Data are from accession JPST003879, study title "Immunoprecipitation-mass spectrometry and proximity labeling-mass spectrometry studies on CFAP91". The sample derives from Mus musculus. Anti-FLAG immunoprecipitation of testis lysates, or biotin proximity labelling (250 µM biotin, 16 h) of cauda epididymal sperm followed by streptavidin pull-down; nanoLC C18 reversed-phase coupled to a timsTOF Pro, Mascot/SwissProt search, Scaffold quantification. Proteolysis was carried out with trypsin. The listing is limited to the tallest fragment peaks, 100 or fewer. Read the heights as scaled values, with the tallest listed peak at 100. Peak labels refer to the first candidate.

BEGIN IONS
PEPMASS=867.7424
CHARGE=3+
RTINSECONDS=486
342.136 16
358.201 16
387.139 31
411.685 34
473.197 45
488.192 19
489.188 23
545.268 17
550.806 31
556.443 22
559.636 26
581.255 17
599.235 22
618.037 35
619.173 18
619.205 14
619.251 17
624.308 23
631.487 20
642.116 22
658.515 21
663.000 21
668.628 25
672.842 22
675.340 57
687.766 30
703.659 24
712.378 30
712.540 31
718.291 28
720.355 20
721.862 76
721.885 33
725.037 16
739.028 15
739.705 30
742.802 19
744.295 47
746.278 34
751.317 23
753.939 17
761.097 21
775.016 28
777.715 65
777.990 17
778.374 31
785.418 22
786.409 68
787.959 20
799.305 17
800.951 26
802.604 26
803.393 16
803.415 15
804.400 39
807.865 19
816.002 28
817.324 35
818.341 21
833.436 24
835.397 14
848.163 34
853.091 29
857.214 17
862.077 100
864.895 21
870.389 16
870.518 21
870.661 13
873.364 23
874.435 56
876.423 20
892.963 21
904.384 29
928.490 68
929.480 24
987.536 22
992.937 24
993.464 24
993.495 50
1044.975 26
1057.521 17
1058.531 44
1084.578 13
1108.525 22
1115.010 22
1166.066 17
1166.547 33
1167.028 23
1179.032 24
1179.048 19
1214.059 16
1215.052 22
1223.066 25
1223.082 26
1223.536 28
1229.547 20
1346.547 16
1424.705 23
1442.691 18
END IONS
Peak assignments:
* 675.340 = y6
* 803.393 = y7 +Q
* 874.435 = y8 +A
* 987.536 = y9 +L
* 550.806 = y10 2+ +I
* 672.842 = y12 2+ +ED
* 785.418 = y14 2+ +KP
* 892.963 = y16 2+ +SQ
* 928.490 = y17 2+ +A
* 1057.521 = y19 2+ +EE
* 739.028 = y20 3+ +T
* 1223.066 = y22 2+ +DD
* 488.192 = b4
* 746.278 = b6 +EE
* 817.324 = b7 +A
* 751.317 = b13 2+
* 807.865 = b14 2+ +I
* 1214.059 = b22 2+
* 473.197 = y4-NH3
* 1424.705 = y13-NH3
* 599.235 = b5-H2O
* 799.305 = b7-H2O
* 742.802 = b13-NH3 2+
* 718.291 = a6
* 862.077 = parent-NH3 3+
Top hit: (+57.02)-VDDTEEASQKPEDILAQGKDEAR
Estimated probability: 0.70
Other candidates: VD(+57.02)DTEEASQKPEDILAQGKDEAR 0.05; VDD(+57.02)TEEASQKPEDILAQGKDEAR 0.05
Localization is not certain.
Measured neutral mass: 2600.205 Da